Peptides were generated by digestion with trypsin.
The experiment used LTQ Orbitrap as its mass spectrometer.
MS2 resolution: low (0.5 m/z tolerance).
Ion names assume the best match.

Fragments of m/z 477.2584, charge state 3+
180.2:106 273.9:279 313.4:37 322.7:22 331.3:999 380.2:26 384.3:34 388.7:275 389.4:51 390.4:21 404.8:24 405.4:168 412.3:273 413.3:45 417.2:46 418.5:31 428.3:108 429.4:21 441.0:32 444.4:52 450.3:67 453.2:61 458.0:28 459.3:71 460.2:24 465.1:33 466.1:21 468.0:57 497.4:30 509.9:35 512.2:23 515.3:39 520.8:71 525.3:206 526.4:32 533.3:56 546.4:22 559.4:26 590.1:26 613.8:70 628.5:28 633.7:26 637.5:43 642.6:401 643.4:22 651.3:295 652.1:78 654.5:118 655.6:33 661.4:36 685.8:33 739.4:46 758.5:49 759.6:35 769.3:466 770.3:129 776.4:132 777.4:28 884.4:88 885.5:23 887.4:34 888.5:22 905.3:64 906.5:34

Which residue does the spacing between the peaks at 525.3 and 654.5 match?
Observed difference: 129.2. Matching residue: glutamate (E). Residue mass: 129.0.

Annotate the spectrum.
ion	m/z
y4	546.4
y4++	273.9
y5 +D	661.4
y5++	331.3
y6 +D	776.4
y6++	388.7
y7 +E	905.3
y7++	453.2
y8++ +I	509.9
y9++ +V	559.4
b4	412.3
b5 +I	525.3
b6 +E	654.5
b7 +D	769.3
b8 +D	884.4
b9++ +R	520.8
b10++ +W	613.8
b11++ +G	642.6
b4 M+1	413.3
b5 M+1	526.4
b6 M+1	655.6
b7 M+1	770.3
y6 M+1	777.4
b8 M+1	885.5

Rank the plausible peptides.
RGVVIEDDRWGK, probability 99%